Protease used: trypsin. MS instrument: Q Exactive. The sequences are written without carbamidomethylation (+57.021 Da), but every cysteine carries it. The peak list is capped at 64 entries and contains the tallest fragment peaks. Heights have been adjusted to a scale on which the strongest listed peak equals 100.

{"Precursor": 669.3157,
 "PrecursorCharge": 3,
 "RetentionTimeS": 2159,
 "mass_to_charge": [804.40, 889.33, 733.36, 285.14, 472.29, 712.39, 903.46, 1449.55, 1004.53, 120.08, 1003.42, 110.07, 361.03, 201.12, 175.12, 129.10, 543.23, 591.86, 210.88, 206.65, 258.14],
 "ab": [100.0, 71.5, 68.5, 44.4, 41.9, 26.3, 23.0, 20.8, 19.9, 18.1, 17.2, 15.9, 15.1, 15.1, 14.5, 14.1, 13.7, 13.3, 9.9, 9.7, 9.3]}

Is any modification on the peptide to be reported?
No modifications to list.

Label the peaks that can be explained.
110.07 [imm H]; 120.08 [imm F]; 175.12 [y1]; 201.12 [int TV]; 285.14 [b2]; 472.29 [y4]; 543.23 [b4]; 733.36 [y6]; 804.40 [y7]; 889.33 [b8]; 903.46 [y8]; 1004.53 [y9]

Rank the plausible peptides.
FHEESGSDITVACTPVTR
P(correct): 99%

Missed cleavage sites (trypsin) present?
No missed cleavages.